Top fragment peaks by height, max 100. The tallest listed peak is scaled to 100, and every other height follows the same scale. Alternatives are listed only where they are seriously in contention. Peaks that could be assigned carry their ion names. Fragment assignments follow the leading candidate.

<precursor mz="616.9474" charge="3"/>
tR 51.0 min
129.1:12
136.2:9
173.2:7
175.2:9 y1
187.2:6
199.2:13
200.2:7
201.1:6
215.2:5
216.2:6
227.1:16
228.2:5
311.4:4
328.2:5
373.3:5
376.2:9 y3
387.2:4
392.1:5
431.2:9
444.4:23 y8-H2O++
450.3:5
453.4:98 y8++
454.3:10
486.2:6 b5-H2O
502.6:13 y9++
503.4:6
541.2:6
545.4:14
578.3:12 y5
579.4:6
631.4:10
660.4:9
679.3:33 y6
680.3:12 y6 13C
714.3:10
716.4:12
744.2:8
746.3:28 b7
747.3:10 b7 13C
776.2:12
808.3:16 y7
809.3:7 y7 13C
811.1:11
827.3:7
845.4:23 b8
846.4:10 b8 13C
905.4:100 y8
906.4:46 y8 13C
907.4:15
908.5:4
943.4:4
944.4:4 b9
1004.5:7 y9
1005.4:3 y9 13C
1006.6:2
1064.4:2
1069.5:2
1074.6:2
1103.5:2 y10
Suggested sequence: MAEGDELVVPETSDNSR, secure
Mods: none
Precursor error: -0.2 ppm
Share of listed intensity explained: 63%
Cleavages seen: 8 of 16
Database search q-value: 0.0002
Protein's organism: Mus musculus

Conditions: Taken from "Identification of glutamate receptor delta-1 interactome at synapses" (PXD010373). The sample is from Mus musculus. Sample details: strain: Swiss; material: brain synaptic membrane fraction; time: postnatal day 15; extract: immunoprecipitation, on-bead tryptic digest. The proteins were cleaved with trypsin. Peptides were fragmented with HCD and the spectra were recorded on Orbitrap Fusion Lumos. Fragments were measured at unit resolution, so match them within 0.5 m/z.